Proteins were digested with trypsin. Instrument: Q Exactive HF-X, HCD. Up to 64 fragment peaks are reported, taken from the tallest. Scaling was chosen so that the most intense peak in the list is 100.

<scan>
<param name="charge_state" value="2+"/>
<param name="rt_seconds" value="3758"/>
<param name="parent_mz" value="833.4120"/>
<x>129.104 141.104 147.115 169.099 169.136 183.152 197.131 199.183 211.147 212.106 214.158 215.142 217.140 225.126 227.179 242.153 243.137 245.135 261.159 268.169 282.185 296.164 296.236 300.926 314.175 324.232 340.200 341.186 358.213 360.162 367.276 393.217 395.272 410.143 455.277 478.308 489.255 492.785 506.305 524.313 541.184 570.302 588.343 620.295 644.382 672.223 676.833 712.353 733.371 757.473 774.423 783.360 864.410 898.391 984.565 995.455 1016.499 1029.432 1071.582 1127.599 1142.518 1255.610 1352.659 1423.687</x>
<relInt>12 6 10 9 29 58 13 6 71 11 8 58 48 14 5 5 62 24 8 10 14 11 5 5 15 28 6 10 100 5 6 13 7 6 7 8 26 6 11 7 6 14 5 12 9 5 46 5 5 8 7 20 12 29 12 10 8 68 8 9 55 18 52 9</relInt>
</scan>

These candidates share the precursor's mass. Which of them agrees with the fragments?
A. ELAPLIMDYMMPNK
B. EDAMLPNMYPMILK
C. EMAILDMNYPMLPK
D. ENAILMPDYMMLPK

(A)

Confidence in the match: highly likely
Annotated peaks:
147.115 → y1
261.159 → y2
358.213 → y3
489.255 → y4
620.295 → y5
783.360 → y6
898.391 → y7
1029.432 → y8
1142.518 → y9
1255.610 → y10
1352.659 → y11
676.833 → y11++
1423.687 → y12
712.353 → y12++
243.137 → b2
314.175 → b3
524.313 → b5
129.104 → y1-H2O
340.200 → y3-H2O
341.186 → y3-NH3
225.126 → b2-H2O
296.164 → b3-H2O
393.217 → b4-H2O
506.305 → b5-H2O
215.142 → a2
141.104 → int AP-CO
169.099 → int AP
183.152 → int PL-CO
199.183 → int LI-CO
211.147 → int PL
212.106 → int PN
217.140 → int IM-CO
227.179 → int LI
245.135 → int IM
282.185 → int LAP
324.232 → int PLI
360.162 → int IMD
395.272 → int LAPL
410.143 → int MDY
455.277 → int PLIM
541.184 → int MDYM
570.302 → int PLIMD
733.371 → int PLIMDY